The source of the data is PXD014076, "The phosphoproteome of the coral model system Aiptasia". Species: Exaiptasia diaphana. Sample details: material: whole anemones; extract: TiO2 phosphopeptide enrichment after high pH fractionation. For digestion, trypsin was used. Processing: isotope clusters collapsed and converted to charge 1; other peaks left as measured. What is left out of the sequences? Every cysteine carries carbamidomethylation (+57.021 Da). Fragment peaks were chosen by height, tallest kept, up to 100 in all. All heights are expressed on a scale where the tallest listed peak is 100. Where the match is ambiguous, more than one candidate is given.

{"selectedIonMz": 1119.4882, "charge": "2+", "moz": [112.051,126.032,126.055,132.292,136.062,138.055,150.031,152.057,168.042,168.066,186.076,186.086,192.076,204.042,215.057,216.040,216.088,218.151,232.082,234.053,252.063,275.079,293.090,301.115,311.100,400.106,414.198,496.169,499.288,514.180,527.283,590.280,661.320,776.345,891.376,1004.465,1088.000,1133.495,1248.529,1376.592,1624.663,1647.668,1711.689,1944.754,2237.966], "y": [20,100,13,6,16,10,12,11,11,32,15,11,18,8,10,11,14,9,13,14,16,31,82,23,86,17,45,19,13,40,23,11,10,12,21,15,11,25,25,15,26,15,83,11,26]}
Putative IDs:
* LDGQISTM(+15.99)QDELDDAENEAK (very strong)
Chemical formula: C89H144N24O41S; Calculated monoisotopic mass: 2236.9642 Da; Matched intensity: 34%; Observed mass: 2236.962 Da; Residues whose order the peaks leave open: L1-Q4, T7-M8, E16-E18, A19-K20
Annotated peaks:
y2	218.151
DGQ internal	301.115
b4	414.198
a5	499.288
b5	527.283
y5	590.280
y6	661.320
y7	776.345
y8	891.376
y9	1004.465
y10	1133.495
y11	1248.529
y12	1376.592
y14	1624.663
y15	1711.689